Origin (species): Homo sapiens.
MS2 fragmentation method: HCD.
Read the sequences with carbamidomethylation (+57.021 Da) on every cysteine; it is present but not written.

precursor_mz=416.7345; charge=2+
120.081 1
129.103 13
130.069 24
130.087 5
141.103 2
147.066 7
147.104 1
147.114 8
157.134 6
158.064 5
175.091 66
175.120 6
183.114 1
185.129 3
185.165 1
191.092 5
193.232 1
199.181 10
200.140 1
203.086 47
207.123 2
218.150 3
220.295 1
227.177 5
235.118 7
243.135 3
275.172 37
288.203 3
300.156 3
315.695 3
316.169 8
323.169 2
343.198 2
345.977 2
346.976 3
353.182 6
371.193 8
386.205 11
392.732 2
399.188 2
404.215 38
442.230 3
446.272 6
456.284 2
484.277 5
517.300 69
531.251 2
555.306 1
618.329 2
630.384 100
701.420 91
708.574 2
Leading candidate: MAIIEGAK
Match probability: 99%
Formula: C36H65N9O11S | Error: +2.4 ppm | Protein: Tyrosine-protein phosphatase non-receptor type 2 (PTPN2, P17706) | Residues: 270-277 | Order taken from the database: none
Peak assignments: 147.11 y1+, 218.15 y2+, 275.17 y3+, 404.22 y4+, 517.30 y5+, 630.38 y6+, 315.70 y6++, 701.42 y7+, 203.09 b2+, 316.17 b3+, 129.10 y1-H2O+, 130.09 y1-NH3+, 200.14 y2-H2O+, 386.21 y4-H2O+, 175.09 a2+, 157.13 int AI-CO, 185.13 int AI, 199.18 int II-CO, 227.18 int II, 243.14 int IE, 300.16 int IEG, 371.19 int IEGA